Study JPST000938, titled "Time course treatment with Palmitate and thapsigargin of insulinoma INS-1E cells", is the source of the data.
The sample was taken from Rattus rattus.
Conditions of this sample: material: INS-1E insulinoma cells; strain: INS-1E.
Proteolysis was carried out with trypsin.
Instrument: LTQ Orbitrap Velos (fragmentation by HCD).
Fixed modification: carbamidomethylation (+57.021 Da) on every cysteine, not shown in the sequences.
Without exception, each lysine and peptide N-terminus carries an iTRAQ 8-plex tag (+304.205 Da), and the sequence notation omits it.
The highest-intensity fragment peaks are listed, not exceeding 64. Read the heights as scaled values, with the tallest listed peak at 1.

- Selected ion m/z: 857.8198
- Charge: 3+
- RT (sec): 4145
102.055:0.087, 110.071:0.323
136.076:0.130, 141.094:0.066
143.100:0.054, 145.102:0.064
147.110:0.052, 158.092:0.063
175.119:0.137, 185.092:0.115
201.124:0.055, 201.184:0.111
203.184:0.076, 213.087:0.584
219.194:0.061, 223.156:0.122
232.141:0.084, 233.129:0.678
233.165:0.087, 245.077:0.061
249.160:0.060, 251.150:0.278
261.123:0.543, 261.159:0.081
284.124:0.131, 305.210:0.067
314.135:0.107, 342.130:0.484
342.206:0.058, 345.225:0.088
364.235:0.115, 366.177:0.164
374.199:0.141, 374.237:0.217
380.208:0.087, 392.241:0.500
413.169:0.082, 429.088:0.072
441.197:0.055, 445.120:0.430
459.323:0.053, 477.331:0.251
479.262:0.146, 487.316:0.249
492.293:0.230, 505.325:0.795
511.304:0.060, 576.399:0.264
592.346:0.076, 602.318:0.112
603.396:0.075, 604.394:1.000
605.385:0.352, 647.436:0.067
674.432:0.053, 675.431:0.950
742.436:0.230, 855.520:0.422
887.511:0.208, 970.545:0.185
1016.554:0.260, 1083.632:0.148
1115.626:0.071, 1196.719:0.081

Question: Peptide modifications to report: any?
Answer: The answer is no.

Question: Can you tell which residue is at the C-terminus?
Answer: R (arginine).

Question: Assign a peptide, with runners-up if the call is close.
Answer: SLVAPDEVPYLLDLHLFLGR, confident

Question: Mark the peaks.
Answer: y1 +R at 175.119; y2 +G at 232.141; y3 +L at 345.225; y4 +F at 492.293; y5 +L at 605.385; y6 +H at 742.436; y7 +L at 855.520; y8 +D at 970.545; y9 +L at 1083.632; y10 +L at 1196.719; b1 +S at 392.241; b2 +L at 505.325; b3 +V at 604.394; b4 +A at 675.431; b6 +PD at 887.511; b7 +E at 1016.554; b8 +V at 1115.626; y1-NH3 at 158.092; b2-H2O at 487.316; a2 at 477.331; a3 at 576.399; a4 at 647.436; PD-CO internal at 185.092; PD internal at 213.087; LH-CO internal at 223.156; PY-CO internal at 233.129; LF-CO internal at 233.165; DE internal at 245.077; LH internal at 251.150; PY internal at 261.123; LF internal at 261.159; APD internal at 284.124; PDE internal at 342.130; LLD internal at 342.206; LHL internal at 364.235; DLH internal at 366.177; APDE internal at 413.169; PDEV internal at 441.197; LDLH internal at 479.262; LHLF internal at 511.304; PYLLD internal at 602.318; imm(E) at 102.055; imm(H) at 110.071; imm(Y) at 136.076; tag ion at 305.210

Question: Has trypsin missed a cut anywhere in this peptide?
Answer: The peptide contains none.

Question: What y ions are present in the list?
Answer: y1, y2, y3, y4, y5, y6, y7, y8, y9 and y10.

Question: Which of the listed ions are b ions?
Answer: b1, b2, b3, b4, b6, b7 and b8.